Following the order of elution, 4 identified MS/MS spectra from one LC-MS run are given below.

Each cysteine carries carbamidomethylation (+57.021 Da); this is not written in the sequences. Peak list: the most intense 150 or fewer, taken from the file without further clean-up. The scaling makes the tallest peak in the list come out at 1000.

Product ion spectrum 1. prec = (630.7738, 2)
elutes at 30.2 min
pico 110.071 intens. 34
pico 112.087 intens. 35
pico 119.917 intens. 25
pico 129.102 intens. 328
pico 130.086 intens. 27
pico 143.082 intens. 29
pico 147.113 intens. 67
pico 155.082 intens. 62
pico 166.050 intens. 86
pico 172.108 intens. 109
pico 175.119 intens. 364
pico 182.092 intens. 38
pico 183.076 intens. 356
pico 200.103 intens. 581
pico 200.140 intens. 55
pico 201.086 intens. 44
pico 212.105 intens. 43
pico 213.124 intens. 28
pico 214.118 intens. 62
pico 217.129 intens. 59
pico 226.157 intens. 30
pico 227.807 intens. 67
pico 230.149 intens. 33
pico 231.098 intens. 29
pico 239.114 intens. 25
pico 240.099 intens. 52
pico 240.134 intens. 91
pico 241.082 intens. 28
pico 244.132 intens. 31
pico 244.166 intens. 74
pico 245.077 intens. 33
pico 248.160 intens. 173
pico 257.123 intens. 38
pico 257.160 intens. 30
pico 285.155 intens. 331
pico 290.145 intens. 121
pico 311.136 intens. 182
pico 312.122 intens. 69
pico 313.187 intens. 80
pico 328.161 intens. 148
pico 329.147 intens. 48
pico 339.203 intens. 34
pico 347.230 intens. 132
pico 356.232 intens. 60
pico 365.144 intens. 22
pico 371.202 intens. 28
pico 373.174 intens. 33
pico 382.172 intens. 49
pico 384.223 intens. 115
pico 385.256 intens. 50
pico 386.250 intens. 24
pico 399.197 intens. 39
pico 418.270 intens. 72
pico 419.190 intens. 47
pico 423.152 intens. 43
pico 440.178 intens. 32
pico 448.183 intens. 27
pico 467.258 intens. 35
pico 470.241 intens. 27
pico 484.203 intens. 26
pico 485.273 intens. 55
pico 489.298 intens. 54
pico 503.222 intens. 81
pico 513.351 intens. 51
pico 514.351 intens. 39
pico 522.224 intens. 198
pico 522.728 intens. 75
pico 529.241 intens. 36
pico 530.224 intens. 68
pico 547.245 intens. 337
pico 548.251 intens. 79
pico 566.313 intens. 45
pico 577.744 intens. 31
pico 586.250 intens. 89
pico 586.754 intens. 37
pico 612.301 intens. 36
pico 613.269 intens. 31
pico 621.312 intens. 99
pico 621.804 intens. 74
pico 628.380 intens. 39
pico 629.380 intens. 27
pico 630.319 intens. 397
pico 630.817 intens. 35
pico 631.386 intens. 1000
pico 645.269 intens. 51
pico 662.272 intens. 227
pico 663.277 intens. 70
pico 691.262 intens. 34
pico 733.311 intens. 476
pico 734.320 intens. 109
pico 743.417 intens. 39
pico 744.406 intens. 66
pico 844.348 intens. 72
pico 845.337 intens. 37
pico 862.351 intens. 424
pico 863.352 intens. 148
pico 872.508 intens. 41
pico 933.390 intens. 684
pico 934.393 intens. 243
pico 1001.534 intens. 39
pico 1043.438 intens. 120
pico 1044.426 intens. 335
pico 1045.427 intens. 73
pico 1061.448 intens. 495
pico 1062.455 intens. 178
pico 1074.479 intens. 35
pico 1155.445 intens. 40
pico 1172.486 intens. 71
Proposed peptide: AQQAEADQEDR 99%
Intensity explained: 57% | Protein match: Alanine--tRNA ligase, mitochondrial (Aars2, Q14CH7) | Location: 476-486 | Measured neutral mass: 1259.533 Da
Peak annotations: 112.09 is R-NH3 immonium, 172.11 is a2, 175.12 is y1, 182.09 is b2-H2O, 183.08 is b2-NH3, 200.10 is b2, 201.09 is int AE, 245.08 is int ED, 257.12 is int QQ, 290.15 is y2, 311.14 is b3-NH3, 328.16 is b3, 329.15 is int QAE, 371.20 is a4, 382.17 is b4-NH3, 399.20 is b4, 419.19 is y3, 522.22 is y9-H2O++, 522.73 is y9-H2O++ isotope, 529.24 is y4-H2O, 530.22 is y4-NH3, 547.25 is y4, 548.25 is y4 isotope, 586.25 is y10-H2O++, 586.75 is y10-H2O++ isotope, 662.27 is y5, 663.28 is y5 isotope, 733.31 is y6, 734.32 is y6 isotope, 844.35 is y7-H2O, 862.35 is y7, 863.35 is y7 isotope, 933.39 is y8, 934.39 is y8 isotope, 1043.44 is y9-H2O, 1044.43 is y9-NH3, 1045.43 is y9-NH3 isotope, 1061.45 is y9, 1062.46 is y9 isotope, 1172.49 is y10-NH3

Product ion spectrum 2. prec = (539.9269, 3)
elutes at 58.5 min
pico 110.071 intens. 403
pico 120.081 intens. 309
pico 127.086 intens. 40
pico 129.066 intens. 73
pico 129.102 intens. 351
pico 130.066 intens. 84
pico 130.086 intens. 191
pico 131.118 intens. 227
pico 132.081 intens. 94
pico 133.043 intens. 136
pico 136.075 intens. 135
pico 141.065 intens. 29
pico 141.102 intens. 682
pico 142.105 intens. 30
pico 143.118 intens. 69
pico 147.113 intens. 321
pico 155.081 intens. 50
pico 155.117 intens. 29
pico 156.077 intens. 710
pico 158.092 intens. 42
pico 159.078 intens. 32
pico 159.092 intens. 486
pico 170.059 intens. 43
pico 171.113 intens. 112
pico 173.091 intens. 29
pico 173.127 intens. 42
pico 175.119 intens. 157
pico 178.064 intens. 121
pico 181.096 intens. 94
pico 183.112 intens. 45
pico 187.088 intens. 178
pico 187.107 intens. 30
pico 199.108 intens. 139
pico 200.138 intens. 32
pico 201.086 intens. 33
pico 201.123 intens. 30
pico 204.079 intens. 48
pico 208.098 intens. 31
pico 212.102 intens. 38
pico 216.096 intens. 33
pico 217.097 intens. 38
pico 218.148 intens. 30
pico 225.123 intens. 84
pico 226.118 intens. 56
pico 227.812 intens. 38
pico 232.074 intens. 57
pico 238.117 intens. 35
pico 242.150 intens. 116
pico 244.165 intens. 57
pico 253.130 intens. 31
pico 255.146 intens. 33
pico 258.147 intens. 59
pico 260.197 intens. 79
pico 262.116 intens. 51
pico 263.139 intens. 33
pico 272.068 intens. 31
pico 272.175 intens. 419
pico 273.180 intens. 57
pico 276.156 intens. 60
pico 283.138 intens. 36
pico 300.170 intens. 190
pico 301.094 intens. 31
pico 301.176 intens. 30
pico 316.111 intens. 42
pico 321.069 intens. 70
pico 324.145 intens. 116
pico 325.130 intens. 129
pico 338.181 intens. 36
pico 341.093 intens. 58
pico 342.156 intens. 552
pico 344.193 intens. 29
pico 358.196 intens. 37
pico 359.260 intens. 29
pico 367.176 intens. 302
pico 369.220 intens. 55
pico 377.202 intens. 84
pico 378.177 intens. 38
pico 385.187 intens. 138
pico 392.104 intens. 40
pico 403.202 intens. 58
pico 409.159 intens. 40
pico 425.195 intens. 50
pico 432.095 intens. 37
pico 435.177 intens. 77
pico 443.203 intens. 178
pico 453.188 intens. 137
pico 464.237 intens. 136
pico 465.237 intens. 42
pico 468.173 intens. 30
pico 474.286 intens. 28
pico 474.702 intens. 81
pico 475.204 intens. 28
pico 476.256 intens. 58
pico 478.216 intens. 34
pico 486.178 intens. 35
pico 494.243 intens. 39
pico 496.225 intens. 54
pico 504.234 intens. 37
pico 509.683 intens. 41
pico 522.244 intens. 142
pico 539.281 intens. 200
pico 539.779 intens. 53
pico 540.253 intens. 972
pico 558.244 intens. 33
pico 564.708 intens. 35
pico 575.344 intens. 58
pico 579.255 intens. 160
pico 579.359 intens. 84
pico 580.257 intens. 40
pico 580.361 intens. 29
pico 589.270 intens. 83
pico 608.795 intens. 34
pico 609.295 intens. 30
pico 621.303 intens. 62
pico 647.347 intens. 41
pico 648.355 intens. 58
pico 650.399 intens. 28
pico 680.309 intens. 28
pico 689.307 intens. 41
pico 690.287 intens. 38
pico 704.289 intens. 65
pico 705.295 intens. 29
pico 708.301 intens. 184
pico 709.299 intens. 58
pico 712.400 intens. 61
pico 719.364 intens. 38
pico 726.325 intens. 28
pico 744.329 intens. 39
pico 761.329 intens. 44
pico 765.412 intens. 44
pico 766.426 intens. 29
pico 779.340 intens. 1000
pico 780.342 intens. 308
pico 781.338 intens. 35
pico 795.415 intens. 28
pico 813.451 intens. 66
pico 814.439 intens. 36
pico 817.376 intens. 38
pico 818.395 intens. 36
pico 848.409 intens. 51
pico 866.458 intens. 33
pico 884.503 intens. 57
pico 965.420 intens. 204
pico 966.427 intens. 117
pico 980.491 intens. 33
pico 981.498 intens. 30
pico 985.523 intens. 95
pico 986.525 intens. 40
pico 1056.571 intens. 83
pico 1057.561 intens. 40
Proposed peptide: LQCCATATHTDVLK 90%
Intensity explained: 14% | Protein match: Nucleolar protein 6 (Nol6, Q8R5K4) | Location: 781-794 | Measured neutral mass: 1616.759 Da
Peak annotations: 110.07 is H immonium, 129.10 is y1-H2O, 130.09 is y1-NH3, 133.04 is C(cam) immonium, 147.11 is y1, 225.12 is b2-NH3, 242.15 is b2, 260.20 is y2, 575.34 is y5, 680.31 is y12-NH3++, 712.40 is y6, 744.33 is y13-NH3++, 813.45 is y7, 985.52 is y9, 986.53 is y9 isotope, 1056.57 is y10
Probable second peptide in the scan: LWAEDSTEK (2+), giving 276.16 is y2, 300.17 is b2, 377.20 is y3, 464.24 is y4, 708.30 is y6, 779.34 is y7, 965.42 is y8

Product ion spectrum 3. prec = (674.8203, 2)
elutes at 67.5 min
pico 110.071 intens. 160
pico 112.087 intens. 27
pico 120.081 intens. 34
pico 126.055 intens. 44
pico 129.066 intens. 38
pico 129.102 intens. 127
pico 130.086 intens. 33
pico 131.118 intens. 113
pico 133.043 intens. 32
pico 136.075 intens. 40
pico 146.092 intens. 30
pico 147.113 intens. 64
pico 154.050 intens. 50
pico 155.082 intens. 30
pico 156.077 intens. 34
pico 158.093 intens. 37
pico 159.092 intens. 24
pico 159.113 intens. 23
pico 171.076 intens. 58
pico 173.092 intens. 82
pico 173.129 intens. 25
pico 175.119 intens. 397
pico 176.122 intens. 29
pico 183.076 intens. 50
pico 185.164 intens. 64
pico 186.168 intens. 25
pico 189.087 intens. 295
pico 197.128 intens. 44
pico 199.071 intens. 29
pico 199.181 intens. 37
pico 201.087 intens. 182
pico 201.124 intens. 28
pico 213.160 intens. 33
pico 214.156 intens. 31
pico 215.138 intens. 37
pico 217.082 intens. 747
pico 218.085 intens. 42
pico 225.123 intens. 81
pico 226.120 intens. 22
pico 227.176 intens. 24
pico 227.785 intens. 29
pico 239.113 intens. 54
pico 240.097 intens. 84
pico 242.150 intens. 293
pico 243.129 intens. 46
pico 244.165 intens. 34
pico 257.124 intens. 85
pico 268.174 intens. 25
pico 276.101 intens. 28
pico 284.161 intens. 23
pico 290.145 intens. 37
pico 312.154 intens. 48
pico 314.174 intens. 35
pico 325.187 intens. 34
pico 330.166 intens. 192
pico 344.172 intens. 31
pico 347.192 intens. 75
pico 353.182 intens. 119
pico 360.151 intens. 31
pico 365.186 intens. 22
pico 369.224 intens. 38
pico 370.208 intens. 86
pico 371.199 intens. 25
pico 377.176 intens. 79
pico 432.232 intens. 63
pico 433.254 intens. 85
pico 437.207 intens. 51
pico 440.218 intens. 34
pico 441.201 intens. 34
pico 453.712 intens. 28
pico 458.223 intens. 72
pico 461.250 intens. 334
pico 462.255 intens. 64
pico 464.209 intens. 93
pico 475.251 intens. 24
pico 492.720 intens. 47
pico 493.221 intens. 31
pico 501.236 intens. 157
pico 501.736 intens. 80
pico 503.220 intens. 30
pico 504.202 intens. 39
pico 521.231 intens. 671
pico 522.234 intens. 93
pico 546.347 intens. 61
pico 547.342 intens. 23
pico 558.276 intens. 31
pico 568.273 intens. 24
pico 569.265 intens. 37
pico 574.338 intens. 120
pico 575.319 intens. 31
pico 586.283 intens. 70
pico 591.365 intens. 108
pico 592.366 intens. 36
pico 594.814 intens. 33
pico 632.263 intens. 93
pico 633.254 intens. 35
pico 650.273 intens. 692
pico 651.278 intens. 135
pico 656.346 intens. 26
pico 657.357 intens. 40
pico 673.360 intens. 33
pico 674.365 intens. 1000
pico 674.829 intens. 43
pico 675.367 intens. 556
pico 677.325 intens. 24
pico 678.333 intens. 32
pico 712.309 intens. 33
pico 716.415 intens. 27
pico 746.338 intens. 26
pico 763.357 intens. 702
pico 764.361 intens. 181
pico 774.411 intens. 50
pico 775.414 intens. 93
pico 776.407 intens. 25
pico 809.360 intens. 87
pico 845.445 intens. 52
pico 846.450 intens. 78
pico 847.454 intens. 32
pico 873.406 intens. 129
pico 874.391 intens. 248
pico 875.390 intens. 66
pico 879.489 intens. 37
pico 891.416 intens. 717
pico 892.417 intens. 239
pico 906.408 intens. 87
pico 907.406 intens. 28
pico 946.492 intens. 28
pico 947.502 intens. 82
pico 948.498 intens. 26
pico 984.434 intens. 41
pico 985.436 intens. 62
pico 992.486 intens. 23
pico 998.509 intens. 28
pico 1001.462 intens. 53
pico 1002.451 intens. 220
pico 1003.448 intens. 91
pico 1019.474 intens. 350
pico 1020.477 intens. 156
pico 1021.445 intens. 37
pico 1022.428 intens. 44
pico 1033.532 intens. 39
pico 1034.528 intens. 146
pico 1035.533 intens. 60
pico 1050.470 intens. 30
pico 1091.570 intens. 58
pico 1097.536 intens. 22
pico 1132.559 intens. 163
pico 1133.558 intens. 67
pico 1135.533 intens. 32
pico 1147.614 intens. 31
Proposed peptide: SELQQLEGSSDR 99%
Intensity explained: 55% | Protein match: DNA repair protein RAD50 (Rad50, P70388) | Location: 462-473 | Measured neutral mass: 1347.626 Da
Peak annotations: 112.09 is R-NH3 immonium, 158.09 is y1-NH3, 175.12 is y1, 176.12 is y1 isotope, 189.09 is a2, 199.07 is b2-H2O, 214.16 is int LQ-CO, 217.08 is b2, 218.09 is b2 isotope, 242.15 is int LQ, 257.12 is int QQ, 290.15 is y2, 312.15 is b3-H2O, 330.17 is b3, 360.15 is y3-NH3, 370.21 is int LQQ, 377.18 is y3, 437.21 is y8-H2O++, 440.22 is b4-H2O, 441.20 is b4-NH3, 458.22 is b4, 464.21 is y4, 501.24 is y9-H2O++, 501.74 is y9-H2O++ isotope, 503.22 is y5-H2O, 504.20 is y5-NH3, 521.23 is y5, 522.23 is y5 isotope, 568.27 is b5-H2O, 586.28 is b5, 632.26 is y6-H2O, 650.27 is y6, 651.28 is y6 isotope, 763.36 is y7, 764.36 is y7 isotope, 873.41 is y8-H2O, 874.39 is y8-NH3, 875.39 is y8-NH3 isotope, 891.42 is y8, 892.42 is y8 isotope, 1001.46 is y9-H2O, 1002.45 is y9-NH3, 1003.45 is y9-NH3 isotope, 1019.47 is y9, 1020.48 is y9 isotope, 1132.56 is y10, 1133.56 is y10 isotope

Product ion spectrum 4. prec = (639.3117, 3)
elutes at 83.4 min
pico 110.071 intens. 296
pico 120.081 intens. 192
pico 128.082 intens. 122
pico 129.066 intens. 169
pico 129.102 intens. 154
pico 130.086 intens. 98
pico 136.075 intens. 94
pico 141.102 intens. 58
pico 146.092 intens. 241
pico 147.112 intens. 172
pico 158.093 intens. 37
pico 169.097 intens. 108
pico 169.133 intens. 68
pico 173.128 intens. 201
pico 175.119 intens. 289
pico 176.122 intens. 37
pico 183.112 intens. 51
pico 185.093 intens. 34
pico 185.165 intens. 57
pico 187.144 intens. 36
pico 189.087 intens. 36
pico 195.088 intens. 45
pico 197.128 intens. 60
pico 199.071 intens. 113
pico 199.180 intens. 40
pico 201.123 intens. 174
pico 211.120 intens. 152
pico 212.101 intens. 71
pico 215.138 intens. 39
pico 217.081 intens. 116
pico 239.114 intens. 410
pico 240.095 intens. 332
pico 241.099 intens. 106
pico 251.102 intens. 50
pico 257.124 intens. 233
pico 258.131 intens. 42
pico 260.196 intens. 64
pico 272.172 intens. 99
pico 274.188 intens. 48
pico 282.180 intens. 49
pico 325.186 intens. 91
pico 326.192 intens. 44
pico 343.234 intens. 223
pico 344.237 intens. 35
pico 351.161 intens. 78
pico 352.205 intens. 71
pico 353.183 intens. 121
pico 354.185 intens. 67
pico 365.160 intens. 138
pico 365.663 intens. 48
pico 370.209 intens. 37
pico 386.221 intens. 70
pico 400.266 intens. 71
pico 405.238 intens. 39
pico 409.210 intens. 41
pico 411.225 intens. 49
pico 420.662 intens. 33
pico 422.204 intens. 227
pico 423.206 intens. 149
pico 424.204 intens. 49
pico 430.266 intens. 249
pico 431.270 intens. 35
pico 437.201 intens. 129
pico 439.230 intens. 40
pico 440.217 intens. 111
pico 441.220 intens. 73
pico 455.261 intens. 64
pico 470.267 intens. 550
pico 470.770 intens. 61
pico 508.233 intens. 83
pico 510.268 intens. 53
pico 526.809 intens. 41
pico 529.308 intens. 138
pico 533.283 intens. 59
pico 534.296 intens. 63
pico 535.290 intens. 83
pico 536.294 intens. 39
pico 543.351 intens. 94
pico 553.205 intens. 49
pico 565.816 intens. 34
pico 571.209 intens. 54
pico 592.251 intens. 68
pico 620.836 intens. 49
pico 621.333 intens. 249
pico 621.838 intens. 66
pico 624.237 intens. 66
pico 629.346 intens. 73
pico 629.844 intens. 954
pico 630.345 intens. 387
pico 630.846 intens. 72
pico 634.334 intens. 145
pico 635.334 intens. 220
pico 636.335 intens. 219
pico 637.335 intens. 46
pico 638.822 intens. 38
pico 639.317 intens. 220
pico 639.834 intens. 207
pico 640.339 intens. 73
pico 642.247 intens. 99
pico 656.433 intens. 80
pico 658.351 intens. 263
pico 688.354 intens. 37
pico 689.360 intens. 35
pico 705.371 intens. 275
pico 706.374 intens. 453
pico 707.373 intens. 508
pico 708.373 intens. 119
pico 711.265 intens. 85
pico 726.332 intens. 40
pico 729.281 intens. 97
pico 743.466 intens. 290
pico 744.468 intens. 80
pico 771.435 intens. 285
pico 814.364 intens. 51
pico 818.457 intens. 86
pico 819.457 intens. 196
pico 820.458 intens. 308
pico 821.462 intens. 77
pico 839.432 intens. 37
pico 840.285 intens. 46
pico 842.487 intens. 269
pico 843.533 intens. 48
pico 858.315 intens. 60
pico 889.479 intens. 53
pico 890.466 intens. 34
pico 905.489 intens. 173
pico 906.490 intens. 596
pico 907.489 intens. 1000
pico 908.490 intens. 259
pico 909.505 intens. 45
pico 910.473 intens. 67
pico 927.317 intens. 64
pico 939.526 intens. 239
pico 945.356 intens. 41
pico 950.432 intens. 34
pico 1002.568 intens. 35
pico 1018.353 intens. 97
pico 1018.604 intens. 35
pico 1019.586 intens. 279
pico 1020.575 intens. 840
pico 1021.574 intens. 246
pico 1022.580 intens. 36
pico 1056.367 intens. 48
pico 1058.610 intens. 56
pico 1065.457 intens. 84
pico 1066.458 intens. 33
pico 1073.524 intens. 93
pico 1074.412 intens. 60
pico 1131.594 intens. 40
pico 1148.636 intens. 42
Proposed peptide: GHSDSSASESEVSLLSPVK 90%
Intensity explained: 13% | Protein match: Serine/threonine-protein phosphatase 4 regulatory subunit 2 (Ppp4r2, Q0VGB7) | Location: 211-229 | Measured neutral mass: 1914.913 Da
Peak annotations: 110.07 is H immonium, 129.10 is y1-H2O, 130.09 is y1-NH3, 147.11 is y1, 195.09 is b2, 343.23 is y3, 344.24 is y3 isotope, 420.66 is b9-H2O++, 430.27 is y4, 431.27 is y4 isotope, 543.35 is y5, 553.21 is b6-H2O, 571.21 is b6, 624.24 is b7-H2O, 639.32 is precursor+++, 642.25 is b7, 656.43 is y6, 711.27 is b8-H2O, 729.28 is b8, 743.47 is y7, 744.47 is y7 isotope, 858.32 is b9, 945.36 is b10, 1058.61 is y10
Probable second peptide in the scan: QQISLATQMVR (2+), giving 175.12 is y1, 257.12 is b2, 274.19 is y2, 370.21 is b3, 533.28 is y4, 634.33 is y5, 705.37 is y6, 818.46 is y7, 905.49 is y8

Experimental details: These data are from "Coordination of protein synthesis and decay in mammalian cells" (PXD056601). The analysed material came from Mus musculus. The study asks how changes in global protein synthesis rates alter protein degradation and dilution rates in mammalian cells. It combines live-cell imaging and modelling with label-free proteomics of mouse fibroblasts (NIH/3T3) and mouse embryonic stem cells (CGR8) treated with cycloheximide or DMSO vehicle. The protein sample was treated with trypsin for digestion. The measurements used Orbitrap Exploris 480 as the mass spectrometer and HCD for fragmentation.